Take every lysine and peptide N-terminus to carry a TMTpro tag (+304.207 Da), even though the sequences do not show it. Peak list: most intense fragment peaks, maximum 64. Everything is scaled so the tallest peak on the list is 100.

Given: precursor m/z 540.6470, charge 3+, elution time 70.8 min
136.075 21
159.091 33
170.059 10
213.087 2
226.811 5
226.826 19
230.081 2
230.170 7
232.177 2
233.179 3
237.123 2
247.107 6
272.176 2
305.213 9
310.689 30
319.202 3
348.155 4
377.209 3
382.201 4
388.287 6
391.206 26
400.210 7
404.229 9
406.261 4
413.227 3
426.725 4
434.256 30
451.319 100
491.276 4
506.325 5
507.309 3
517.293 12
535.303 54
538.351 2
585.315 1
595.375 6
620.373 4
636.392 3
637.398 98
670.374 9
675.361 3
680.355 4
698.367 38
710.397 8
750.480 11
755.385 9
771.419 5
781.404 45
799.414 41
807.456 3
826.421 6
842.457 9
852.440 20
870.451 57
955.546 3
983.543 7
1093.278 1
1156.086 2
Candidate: ETYTAIWK
Probability: 0.99
Elemental formula: C64[13C]14H120N12[15N]4O20
Mass error: -1.5 ppm
Intensity explained: 78%
Backbone bonds with an ion: 7 of 7
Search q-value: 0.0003
From protein: RNA polymerase sigma factor SigA (rpoD, Q6MR57)
Location: 356-363
Organism: Bdellovibrio bacteriovorus
Order not fixed by the main ion series: none
Matched peaks: 136.08 immonium Y, 159.09 immonium W, 305.21 intact tag, 310.69 y2-NH3 2+, 319.20 y2 2+, 406.26 a1, 434.26 b1, 451.32 y1, 507.31 a2, 517.29 b2-H2O, 535.30 b2, 620.37 y2-NH3, 637.40 y2, 670.37 a3, 680.36 b3-H2O, 698.37 b3, 750.48 y3, 771.42 a4, 781.40 b4-H2O, 799.41 b4, 842.46 a5, 852.44 b5-H2O, 870.45 b5, 955.55 a6, 983.54 b6

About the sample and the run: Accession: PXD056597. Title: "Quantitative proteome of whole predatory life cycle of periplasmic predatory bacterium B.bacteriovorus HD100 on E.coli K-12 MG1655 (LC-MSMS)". Species sampled: Bdellovibrio bacteriovorus HD100. Recorded for this sample: strain: HD100 and K-12 MG1655; material: cell pellet; genotype: wild type; medium: Ca/HEPES buffer. Protease for the digest: trypsin. The mass spectrometer used for acquisition was Orbitrap Fusion Lumos.